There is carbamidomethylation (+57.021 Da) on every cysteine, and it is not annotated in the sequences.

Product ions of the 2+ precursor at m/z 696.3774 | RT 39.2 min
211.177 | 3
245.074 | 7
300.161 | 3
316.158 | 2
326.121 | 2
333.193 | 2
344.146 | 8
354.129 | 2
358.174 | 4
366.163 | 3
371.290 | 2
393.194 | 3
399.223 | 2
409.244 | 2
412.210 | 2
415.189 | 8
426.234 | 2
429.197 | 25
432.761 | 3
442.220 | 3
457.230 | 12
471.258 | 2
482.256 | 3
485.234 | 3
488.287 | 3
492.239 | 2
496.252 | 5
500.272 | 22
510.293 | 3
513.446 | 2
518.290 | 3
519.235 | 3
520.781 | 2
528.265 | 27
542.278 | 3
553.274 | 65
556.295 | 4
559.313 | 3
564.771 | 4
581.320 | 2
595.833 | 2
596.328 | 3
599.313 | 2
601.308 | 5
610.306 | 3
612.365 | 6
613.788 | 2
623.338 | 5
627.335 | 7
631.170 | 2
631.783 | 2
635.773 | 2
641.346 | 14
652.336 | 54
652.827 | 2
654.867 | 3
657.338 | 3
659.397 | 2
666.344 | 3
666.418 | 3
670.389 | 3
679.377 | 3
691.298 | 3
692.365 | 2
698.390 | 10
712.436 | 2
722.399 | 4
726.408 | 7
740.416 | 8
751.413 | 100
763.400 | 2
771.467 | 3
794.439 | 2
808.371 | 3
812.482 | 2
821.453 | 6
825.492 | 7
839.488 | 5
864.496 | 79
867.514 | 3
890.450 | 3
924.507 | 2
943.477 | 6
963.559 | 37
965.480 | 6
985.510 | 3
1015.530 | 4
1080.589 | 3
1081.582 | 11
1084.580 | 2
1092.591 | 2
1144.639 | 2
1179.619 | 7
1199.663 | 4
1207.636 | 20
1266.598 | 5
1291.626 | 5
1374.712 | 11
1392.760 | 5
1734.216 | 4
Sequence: ALDEVIVVGYGTR
Confidence in the match: 0.99
Other possibilities: none found
Molecular formula: C62H102N16O20 | Monoisotopic mass: 1390.7456 Da | Precursor mass error: -3.9 ppm | Matched intensity: 63% | Backbone bonds with an ion: 9 of 12 | Protein match: TonB-linked outer membrane protein, SusC/RagA family (SAMN05444388_11270, A0A1M5TWI7) | Taxon: Flavobacterium johnsoniae | Observed mass: 1390.740 Da | Stretches of unproven order: A1-L2, G11-R13
Marked peaks: 300.161 = b3, 316.158 = y3-NH3, 333.193 = y3, 344.146 = int. DEV, 429.197 = b4, 457.230 = int. LDEV, 496.252 = y4, 500.272 = a5, 528.265 = b5, 553.274 = y5, 623.338 = b6-H2O, 641.346 = b6, 652.336 = y6, 722.399 = b7-H2O, 740.416 = b7, 751.413 = y7, 839.488 = b8, 864.496 = y8, 963.559 = y9, 1092.591 = y10, 1207.636 = y11

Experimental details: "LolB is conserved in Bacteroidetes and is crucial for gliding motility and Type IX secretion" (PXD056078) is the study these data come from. Material from Flavobacterium johnsoniae was analysed. Proteins were proteolysed with trypsin. The instrument used was timsTOF Pro.